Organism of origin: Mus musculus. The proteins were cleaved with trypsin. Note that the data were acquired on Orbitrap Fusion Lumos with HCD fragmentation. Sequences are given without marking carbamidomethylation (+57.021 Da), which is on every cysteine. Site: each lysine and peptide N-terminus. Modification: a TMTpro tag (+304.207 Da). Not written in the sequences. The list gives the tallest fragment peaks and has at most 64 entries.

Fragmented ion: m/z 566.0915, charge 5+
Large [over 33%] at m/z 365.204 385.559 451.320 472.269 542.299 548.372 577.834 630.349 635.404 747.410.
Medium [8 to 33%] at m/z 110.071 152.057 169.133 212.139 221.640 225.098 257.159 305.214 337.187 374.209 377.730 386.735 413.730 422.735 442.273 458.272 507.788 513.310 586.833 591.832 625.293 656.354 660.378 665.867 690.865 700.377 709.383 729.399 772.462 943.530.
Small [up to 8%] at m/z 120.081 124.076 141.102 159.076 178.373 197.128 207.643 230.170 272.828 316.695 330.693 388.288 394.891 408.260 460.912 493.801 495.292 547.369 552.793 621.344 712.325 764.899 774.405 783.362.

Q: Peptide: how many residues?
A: Peptide length = 21 residues.

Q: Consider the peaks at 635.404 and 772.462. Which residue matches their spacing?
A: The separation is 137.058, consistent with histidine (H) at residue mass 137.059.

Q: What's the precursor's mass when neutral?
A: 2825.421 Da. Working: subtract the proton mass 1.00728 from the m/z, then multiply by 5.

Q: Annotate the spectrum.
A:
451.32 → y1 +K
548.37 → y2 +P
635.40 → y3 +S
772.46 → y4 +H
386.74 → y4^2
493.80 → y6^2 +TL
586.83 → y8^2 +GE
630.35 → y9^2 +S
665.87 → y10^2 +A
709.38 → y11^2 +S
442.27 → b1 +H
221.64 → b1^2
513.31 → b2 +A
257.16 → b2^2
660.38 → b3 +F
330.69 → b3^2
747.41 → b4 +S
374.21 → b4^2
422.74 → b5^2 +P
943.53 → b6 +V
472.27 → b6^2
507.79 → b7^2 +A
377.73 → y4-H2O^2
621.34 → y9-H2O^2
700.38 → y11-H2O^2
764.90 → y12-H2O^2
729.40 → b4-H2O
365.20 → b4-H2O^2
413.73 → b5-H2O^2
542.30 → b8-H3PO4^2
591.83 → b9-H3PO4^2
656.35 → b10-H3PO4^2
159.08 → internal-SA
169.13 → internal-PV-CO
197.13 → internal-PV
225.10 → internal-HS
110.07 → immonium H
120.08 → immonium F
305.21 → whole tag

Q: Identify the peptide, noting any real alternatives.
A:
- HAFSPVAS[Phospho]VESASGETLHSPK [99%]

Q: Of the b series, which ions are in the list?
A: b1, b2, b3, b4, b5, b6 and b7.